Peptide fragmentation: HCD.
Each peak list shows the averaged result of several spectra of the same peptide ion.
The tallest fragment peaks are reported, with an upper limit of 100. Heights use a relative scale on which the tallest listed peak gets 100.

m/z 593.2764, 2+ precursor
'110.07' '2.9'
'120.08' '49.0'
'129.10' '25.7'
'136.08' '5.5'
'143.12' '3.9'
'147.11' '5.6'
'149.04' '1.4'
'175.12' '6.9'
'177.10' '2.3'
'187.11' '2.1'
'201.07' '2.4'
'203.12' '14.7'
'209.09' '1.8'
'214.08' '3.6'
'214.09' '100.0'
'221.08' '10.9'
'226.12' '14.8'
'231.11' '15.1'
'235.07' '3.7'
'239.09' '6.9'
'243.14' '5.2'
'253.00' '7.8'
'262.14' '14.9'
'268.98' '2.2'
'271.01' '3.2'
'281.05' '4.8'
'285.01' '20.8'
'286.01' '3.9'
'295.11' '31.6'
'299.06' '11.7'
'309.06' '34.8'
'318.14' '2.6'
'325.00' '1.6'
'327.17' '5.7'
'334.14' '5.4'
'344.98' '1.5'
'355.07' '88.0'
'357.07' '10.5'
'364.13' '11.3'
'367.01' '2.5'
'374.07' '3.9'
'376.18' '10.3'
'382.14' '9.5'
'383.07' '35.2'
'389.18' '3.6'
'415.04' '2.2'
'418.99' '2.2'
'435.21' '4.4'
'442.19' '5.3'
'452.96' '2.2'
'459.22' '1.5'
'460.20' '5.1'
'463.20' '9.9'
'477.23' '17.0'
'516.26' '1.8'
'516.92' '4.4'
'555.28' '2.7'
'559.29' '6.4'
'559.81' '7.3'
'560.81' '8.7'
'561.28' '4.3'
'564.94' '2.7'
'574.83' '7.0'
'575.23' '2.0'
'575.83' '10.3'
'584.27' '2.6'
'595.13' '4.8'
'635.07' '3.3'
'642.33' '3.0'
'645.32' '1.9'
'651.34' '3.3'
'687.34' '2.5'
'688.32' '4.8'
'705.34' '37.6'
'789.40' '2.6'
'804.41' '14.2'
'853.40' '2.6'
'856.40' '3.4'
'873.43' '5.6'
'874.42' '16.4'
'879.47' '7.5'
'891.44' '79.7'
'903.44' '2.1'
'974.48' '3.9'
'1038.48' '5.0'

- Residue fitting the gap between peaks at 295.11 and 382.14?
  The difference is 87.03, which corresponds to serine (S), residue mass 87.03.

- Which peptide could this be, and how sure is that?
  FM(ox)SVLDTNKD [very strong, 99%]

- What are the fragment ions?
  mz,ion
262.14,y2
376.18,y3
477.23,y4
705.34,y6
804.41,y7
891.44,y8
1038.48,y9
295.11,b2
382.14,b3
459.22,y4-H2O
460.20,y4-NH3
575.23,y5-NH3
688.32,y6-NH3
873.43,y8-H2O
874.42,y8-NH3
974.48,y9-CH4SO
231.11,b2-CH4SO
318.14,b3-CH4SO
364.13,b3-H2O
463.20,b4-H2O
645.32,b6-CH4SO
561.28,precursor-CH4SO++
584.27,precursor-H2O++
334.14,int(M(ox)SV)
120.08,immonium F